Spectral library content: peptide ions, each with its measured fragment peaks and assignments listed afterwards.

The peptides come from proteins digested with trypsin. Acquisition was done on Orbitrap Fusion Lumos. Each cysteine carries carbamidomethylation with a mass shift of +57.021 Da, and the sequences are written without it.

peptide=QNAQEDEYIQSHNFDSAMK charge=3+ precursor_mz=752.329
mz[1036.4507] = 999 <y_9>,
mz[297.1184] = 759 <b_3-NH3>,
mz[1164.5105] = 698 <y_10>,
mz[949.4199] = 646 <y_8>,
mz[812.3594] = 637 <y_7>,
mz[1147.4855] = 606 <y_10-NH3>,
mz[436.2220] = 528 <y_4>,
mz[226.0816] = 525 <b_2-NH3>,
mz[147.1126] = 515 <y_1>,
mz[1440.6566] = 503 <y_12>,
mz[797.3066] = 490 <b_7-H2O>,
mz[136.0756] = 482 <imm. Y>,
mz[1146.4869] = 427,
mz[960.3656] = 418 <b_8-H2O>,
mz[252.0971] = 417,
mz[263.1386] = 413,
mz[1924.7881] = 401 <y_16-NH3>,
mz[278.1529] = 390 <y_2>,
mz[1684.7271] = 385 <y_14>,
mz[314.1460] = 376 <b_3>,
mz[225.0979] = 359 <b_2-H2O>,
mz[1813.7722] = 342 <y_15>,
mz[1277.5883] = 334 <y_11>,
mz[101.0708] = 327 <a_1>,
mz[408.1421] = 325 <int DEY>,
mz[129.1020] = 321 <y_1-H2O>,
mz[472.1602] = 311,
mz[245.0760] = 295 <int ED>,
mz[698.3190] = 294 <y_6>,
mz[198.0872] = 294,
mz[181.0606] = 285,
mz[320.1597] = 281,
mz[1277.6005] = 259,
mz[130.0861] = 256 <y_1-NH3>,
mz[243.1086] = 252 <b_2>,
mz[668.2629] = 235 <b_6-H2O>,
mz[490.1694] = 232,
mz[200.1022] = 230 <int AQ>,
mz[480.1902] = 206,
mz[1073.4521] = 203 <b_9-H2O>,
mz[290.1458] = 197,
mz[356.1080] = 190 <int EDE-H2O>,
mz[433.1501] = 183,
mz[296.1371] = 176 <b_3-H2O>,
mz[551.2471] = 173 <y_5>,
mz[269.1241] = 172,
mz[374.1175] = 167 <int EDE>,
mz[110.0711] = 166 <imm. H>,
mz[537.2012] = 164,
mz[349.1894] = 164 <y_3>,
mz[381.1513] = 157,
mz[1018.4236] = 153,
mz[104.0527] = 153 <imm. M>,
mz[760.3118] = 151,
mz[518.7270] = 147 <y_9++>,
mz[443.1625] = 135,
mz[485.1528] = 135,
mz[1539.6385] = 132 <b_13-H2O>,
mz[1870.7595] = 130,
mz[932.3856] = 130 <y_8-NH3>,
mz[249.1597] = 117,
mz[209.0556] = 115,
mz[310.1762] = 114,
mz[1802.7313] = 113 <b_15-NH3>
Match confidence: almost certain, 99%

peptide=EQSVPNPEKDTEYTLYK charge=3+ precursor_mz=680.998
mz[1386.6750] = 999 <y_11>,
mz[1597.7721] = 662 <y_13>,
mz[212.1026] = 406 <int PN>,
mz[327.1288] = 289 <b_3-H2O>,
mz[240.0974] = 269 <b_2-H2O>,
mz[129.0657] = 208,
mz[1032.4855] = 194 <y_8>,
mz[1160.5797] = 194 <y_9>,
mz[310.1756] = 175 <y_2>,
mz[1500.7169] = 154 <y_12>,
mz[309.1187] = 146,
mz[380.1915] = 142,
mz[136.0755] = 117 <imm. Y>,
mz[159.1126] = 97,
mz[129.1021] = 94 <y_1-H2O>,
mz[1077.5087] = 82,
mz[167.0811] = 70,
mz[184.1077] = 69 <int PN-CO>,
mz[147.1126] = 68 <y_1>,
mz[898.4641] = 67,
mz[687.3781] = 59 <y_5>,
mz[1240.5586] = 59,
mz[898.9775] = 58,
mz[227.1025] = 54 <int PE>,
mz[408.1889] = 52,
mz[917.4620] = 51 <y_7>,
mz[1580.7484] = 51 <y_13-NH3>,
mz[102.0550] = 50 <a_1>,
mz[816.4139] = 50 <y_6>,
mz[964.4250] = 50,
mz[423.2578] = 49 <y_3>,
mz[195.0763] = 48,
mz[1483.6960] = 48 <y_12-NH3>,
mz[355.1971] = 47 <int PEK>,
mz[223.0704] = 46,
mz[258.1083] = 46 <b_2>,
mz[130.0858] = 44 <y_1-NH3>,
mz[524.3104] = 43 <y_4>,
mz[398.2020] = 42 <int SVPN>,
mz[1289.5975] = 41,
mz[1698.8571] = 40,
mz[438.1974] = 39 <int PNPE>,
mz[222.0881] = 39,
mz[1784.8773] = 38,
mz[170.0923] = 37,
mz[363.1666] = 36,
mz[147.0762] = 34 <y_2-NH3++>,
mz[684.8358] = 33 <y_11-H2O++>,
mz[199.1074] = 32 <int PE-CO>,
mz[918.4488] = 31,
mz[1059.4988] = 31,
mz[310.1065] = 30,
mz[299.1351] = 29,
mz[1175.5212] = 29,
mz[241.0803] = 28 <b_2-NH3>,
mz[863.3812] = 26 <b_8-H2O>,
mz[851.4147] = 25,
mz[1290.6173] = 25,
mz[583.3176] = 25,
mz[426.1971] = 25 <b_4-H2O>,
mz[791.8775] = 24,
mz[345.1409] = 24 <b_3>,
mz[892.4310] = 23 <y_15++>,
mz[292.0931] = 23
Match confidence: almost certain, 99%

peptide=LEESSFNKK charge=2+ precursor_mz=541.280
mz[839.4237] = 999 <y_7>,
mz[215.1386] = 753 <a_2>,
mz[968.4659] = 544 <y_8>,
mz[243.1329] = 476 <b_2>,
mz[710.3827] = 432 <y_6>,
mz[821.4116] = 429 <y_7-H2O>,
mz[950.4545] = 407 <y_8-H2O>,
mz[345.2123] = 274,
mz[796.4549] = 171,
mz[623.3513] = 139 <y_5>,
mz[129.1020] = 126 <y_1-H2O>,
mz[389.2491] = 94 <y_3>,
mz[275.2074] = 89 <y_2>,
mz[327.2020] = 86,
mz[147.1125] = 84 <y_1>,
mz[371.2267] = 82,
mz[536.3193] = 81 <y_4>,
mz[372.1788] = 76 <b_3>,
mz[197.1283] = 71,
mz[102.0548] = 61 <imm. E>,
mz[823.3668] = 60,
mz[226.1190] = 53,
mz[932.4399] = 50,
mz[294.1801] = 47,
mz[693.3324] = 46,
mz[341.2178] = 41,
mz[804.3854] = 38,
mz[259.0925] = 37 <int EE>,
mz[258.1450] = 36,
mz[187.0711] = 36,
mz[120.0805] = 35 <imm. F>,
mz[343.2322] = 34,
mz[130.0863] = 33 <y_1-NH3>,
mz[241.0809] = 28 <int EE-H2O>,
mz[231.0967] = 26 <int EE-CO>,
mz[1063.5291] = 26,
mz[199.1069] = 24,
mz[665.2933] = 23,
mz[759.3660] = 23,
mz[169.1327] = 23,
mz[262.1187] = 21 <int FN>,
mz[699.4015] = 21,
mz[433.1689] = 20,
mz[286.1008] = 18,
mz[397.1352] = 18,
mz[805.3724] = 18,
mz[675.3303] = 18,
mz[248.1586] = 17,
mz[390.2127] = 17 <int FNK>,
mz[460.2169] = 16,
mz[328.1129] = 15 <int EES-H2O>,
mz[405.1765] = 15,
mz[933.4271] = 15,
mz[355.6935] = 15 <y_6++>,
mz[159.0768] = 14,
mz[458.2964] = 14,
mz[152.1065] = 14,
mz[349.1495] = 14 <int SFN>,
mz[436.1820] = 13 <int SSFN>,
mz[523.7678] = 13,
mz[676.2860] = 13,
mz[346.1230] = 13 <int EES>,
mz[692.3687] = 13 <y_6-H2O>,
mz[932.4479] = 13
Match confidence: almost certain, 99%

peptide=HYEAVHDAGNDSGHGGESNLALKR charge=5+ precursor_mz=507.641
mz[1014.4959] = 999,
mz[110.0711] = 128 <imm. H>,
mz[901.4244] = 98,
mz[338.1810] = 94,
mz[677.3224] = 89,
mz[487.3344] = 87 <y_4>,
mz[698.3279] = 87,
mz[997.4706] = 78,
mz[763.3633] = 74,
mz[416.2961] = 72 <y_3>,
mz[548.2856] = 69,
mz[175.1189] = 62 <y_1>,
mz[450.7140] = 54,
mz[852.3569] = 51 <b_7>,
mz[1733.6794] = 48 <b_17>,
mz[467.2245] = 47,
mz[251.1489] = 43,
mz[129.1019] = 39,
mz[600.2737] = 36 <b_5>,
mz[827.3643] = 34,
mz[858.3984] = 34,
mz[840.3819] = 33,
mz[136.0748] = 27 <imm. Y>,
mz[697.3190] = 27,
mz[1802.7042] = 26 <b_18-H2O>,
mz[159.0906] = 25,
mz[170.0585] = 25,
mz[462.2018] = 24 <b_8++>,
mz[1820.7130] = 21 <b_18>,
mz[737.3306] = 20 <b_6>,
mz[166.0600] = 20,
mz[234.1218] = 19,
mz[303.2122] = 19 <y_2>,
mz[605.2437] = 18 <b_11++>,
mz[299.1002] = 18,
mz[497.3186] = 18,
mz[223.1536] = 17,
mz[668.2562] = 17,
mz[490.2209] = 17,
mz[645.9217] = 16,
mz[765.3577] = 15,
mz[216.1001] = 15,
mz[955.4496] = 15,
mz[147.1122] = 15,
mz[225.1585] = 14,
mz[158.0917] = 14 <y_1-NH3>,
mz[646.2648] = 14,
mz[788.4163] = 13,
mz[273.1319] = 13 <a_2>,
mz[639.5817] = 13,
mz[522.7923] = 13 <y_10++>,
mz[639.9247] = 12,
mz[187.1428] = 12,
mz[611.2919] = 12,
mz[253.0921] = 12,
mz[130.0853] = 12,
mz[488.2064] = 12,
mz[130.0646] = 11,
mz[498.7324] = 11,
mz[645.5978] = 10 <b_19+++>,
mz[104.0521] = 10,
mz[695.3373] = 10
Match confidence: almost certain, 99%